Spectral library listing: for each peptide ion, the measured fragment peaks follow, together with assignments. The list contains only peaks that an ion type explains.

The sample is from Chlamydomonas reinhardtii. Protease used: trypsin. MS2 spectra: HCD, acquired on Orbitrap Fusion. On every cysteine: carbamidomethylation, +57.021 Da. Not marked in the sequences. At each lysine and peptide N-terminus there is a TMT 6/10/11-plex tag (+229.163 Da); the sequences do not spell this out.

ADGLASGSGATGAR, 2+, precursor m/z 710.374
112.0865; 3 <immonium R-NH3>,
158.0926; 6 <y1-NH3>,
175.1192; 23 <y1>,
229.1288; 4 <y2-NH3>,
230.1703; 32 <tag ion>,
273.2125; 11 <a1>,
286.1517; 8 <y3-NH3>,
301.2076; 16 <b1>,
303.1787; 4 <y3>,
387.1996; 9 <y4-NH3>,
416.2347; 58 <b2>,
473.2550; 12 <b3>,
515.2574; 2 <y6-NH3>,
532.2847; 4 <y6>,
558.3484; 12 <a4>,
586.3404; 20 <b4>,
657.3789; 23 <b5>,
676.3393; 8 <y8>,
701.3687; 39 <precursor-H2O²⁺>,
744.4069; 9 <b6>,
763.3706; 20 <y9>,
801.4268; 8 <b7>,
834.4091; 28 <y10>,
888.4714; 8 <b8>,
945.4878; 12 <b9>,
947.4924; 10 <y11>,
986.5001; 4 <y12-H2O>,
987.4905; 3 <y12-NH3>,
988.5341; 6 <a10>,
1004.5142; 100 <y12>,
1016.5243; 15 <b10>,
1101.5371; 4 <y13-H2O>,
1102.5182; 5 <y13-NH3>,
1117.5767; 11 <b11>,
1119.5397; 36 <y13>,
1174.5902; 11 <b12>,
1217.6365; 5 <a13>,
1245.6202; 16 <b13>
Probability: 99%